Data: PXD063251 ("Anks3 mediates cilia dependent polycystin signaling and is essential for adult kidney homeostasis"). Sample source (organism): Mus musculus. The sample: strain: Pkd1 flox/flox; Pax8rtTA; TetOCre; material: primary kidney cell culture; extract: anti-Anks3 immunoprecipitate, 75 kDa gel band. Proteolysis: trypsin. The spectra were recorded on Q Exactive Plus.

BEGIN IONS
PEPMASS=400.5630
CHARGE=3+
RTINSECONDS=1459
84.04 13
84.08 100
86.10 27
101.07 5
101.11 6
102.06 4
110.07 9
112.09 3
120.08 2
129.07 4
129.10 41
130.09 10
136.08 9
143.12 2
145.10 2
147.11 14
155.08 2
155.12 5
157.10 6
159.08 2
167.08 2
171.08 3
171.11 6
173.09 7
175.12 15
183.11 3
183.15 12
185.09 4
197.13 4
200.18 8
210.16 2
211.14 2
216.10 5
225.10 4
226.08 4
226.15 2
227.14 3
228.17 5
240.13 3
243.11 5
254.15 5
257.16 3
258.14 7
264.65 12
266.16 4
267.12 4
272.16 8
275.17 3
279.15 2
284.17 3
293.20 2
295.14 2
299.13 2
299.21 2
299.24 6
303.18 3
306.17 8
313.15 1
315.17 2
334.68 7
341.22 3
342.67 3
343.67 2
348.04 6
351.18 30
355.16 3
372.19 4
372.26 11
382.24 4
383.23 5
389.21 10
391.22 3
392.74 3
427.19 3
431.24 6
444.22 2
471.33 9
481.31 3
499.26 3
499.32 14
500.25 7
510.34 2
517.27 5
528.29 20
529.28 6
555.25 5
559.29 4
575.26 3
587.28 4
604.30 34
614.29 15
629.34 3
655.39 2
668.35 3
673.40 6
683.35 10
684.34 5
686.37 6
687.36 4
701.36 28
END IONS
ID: KVTAVPSQNQK (very high)
Modifications: none
Elemental formula: C51H90N16O17
Calculated mass: 1198.6670 Da
Error: +0.2 ppm
Matched intensity: 56%
Bonds covered: 7 of 10
From protein: Transmembrane protein 214 (Tmem214, Q8BM55)
Residues: 94-104
Observed mass: 1198.667 Da
Order not fixed by the main ion series: K1-V2, T3-V5
Interpreted peaks: {"immonium Q-NH3": 84.04, "immonium K-NH3": 84.08, "immonium Q": 101.07, "a(1)": 101.11, "y(1)-H2O": 129.10, "y(1)-NH3": 130.09, "y(1)": 147.11, "a(2)": 200.18, "b(2)-H2O": 210.16, "b(2)-NH3": 211.14, "b(2)": 228.17, "int. VTA-H2O": 254.15, "y(2)-H2O": 257.16, "y(2)-NH3": 258.14, "int. VTA": 272.16, "y(2)": 275.17, "int. PSQ-H2O": 295.14, "int. PSQ": 313.15, "y(6)-NH3^2": 342.67, "y(6)^2": 351.18, "y(3)-NH3": 372.19, "b(4)-H2O": 382.24, "b(4)-NH3": 383.23, "y(3)": 389.21, "int. PSQN": 427.19, "a(5)": 471.33, "b(5)-H2O": 481.31, "y(4)-H2O": 499.26, "b(5)": 499.32, "y(4)-NH3": 500.25, "y(4)": 517.27, "int. PSQNQ": 555.25, "y(5)-NH3": 587.28, "y(5)": 604.30, "y(6)-H2O": 683.35, "y(6)-NH3": 684.34, "y(6)": 701.36}